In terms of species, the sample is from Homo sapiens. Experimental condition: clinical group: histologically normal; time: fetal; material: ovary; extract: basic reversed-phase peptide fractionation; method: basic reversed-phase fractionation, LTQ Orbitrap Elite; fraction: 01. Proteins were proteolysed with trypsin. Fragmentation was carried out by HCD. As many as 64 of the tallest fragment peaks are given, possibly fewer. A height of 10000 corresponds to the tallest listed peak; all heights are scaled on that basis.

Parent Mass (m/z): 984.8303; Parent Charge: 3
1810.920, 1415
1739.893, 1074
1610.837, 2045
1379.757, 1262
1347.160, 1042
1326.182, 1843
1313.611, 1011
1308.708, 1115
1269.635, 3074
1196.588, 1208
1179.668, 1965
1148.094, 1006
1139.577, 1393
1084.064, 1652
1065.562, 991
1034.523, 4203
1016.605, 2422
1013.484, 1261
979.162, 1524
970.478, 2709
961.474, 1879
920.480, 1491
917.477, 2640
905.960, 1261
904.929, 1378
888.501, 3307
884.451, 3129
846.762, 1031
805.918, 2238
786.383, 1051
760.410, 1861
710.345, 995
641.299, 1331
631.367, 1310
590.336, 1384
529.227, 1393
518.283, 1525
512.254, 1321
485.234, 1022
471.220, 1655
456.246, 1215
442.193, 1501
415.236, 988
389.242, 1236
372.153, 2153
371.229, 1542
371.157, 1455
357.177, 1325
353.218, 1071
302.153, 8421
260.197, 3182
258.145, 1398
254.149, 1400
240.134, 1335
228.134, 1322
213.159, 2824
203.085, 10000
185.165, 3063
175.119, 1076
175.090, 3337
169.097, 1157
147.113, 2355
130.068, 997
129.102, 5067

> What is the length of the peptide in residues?
26 residues long.

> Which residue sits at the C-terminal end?
Lysine, i.e. K.

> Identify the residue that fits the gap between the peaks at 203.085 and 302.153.
The gap is 99.068, which matches valine (V), residue mass 99.068.

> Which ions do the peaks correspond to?
147.113 -> y1, 260.197 -> y2, 389.242 -> y3, 518.283 -> y4, 631.367 -> y5, 760.410 -> y6, 888.501 -> y7, 1016.605 -> y8, 1179.668 -> y9, 590.336 -> y9 2+, 1308.708 -> y10, 1379.757 -> y11, 1610.837 -> y14, 805.918 -> y14 2+, 1739.893 -> y15, 1810.920 -> y16, 905.960 -> y16 2+, 970.478 -> y17 2+, 1034.523 -> y18 2+, 1084.064 -> y19 2+, 1148.094 -> y20 2+, 1269.635 -> y22 2+, 1326.182 -> y23 2+, 884.451 -> y23 3+, 917.477 -> y24 3+, 203.085 -> b2, 302.153 -> b3, 415.236 -> b4, 786.383 -> b7, 1347.160 -> b24 2+, 129.102 -> y1-H2O, 371.229 -> y3-H2O, 961.474 -> y17-H2O 2+, 1139.577 -> y20-NH3 2+, 512.254 -> b5-NH3, 641.299 -> b6-NH3, 1196.588 -> b11-NH3, 175.090 -> a2, 979.162 -> p-NH3 3+, 185.165 -> internal VL-CO, 213.159 -> internal VL, 228.134 -> internal LN, 240.134 -> internal KE-H2O, 258.145 -> internal KE, 357.177 -> internal LNE, 372.153 -> internal NEQ, 456.246 -> internal VLNE, 471.220 -> internal NEQV, 485.234 -> internal LNEQ

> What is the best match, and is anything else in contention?
MAVLNEQVKEAEGSSAEYKKEIEELK
Confidence: firm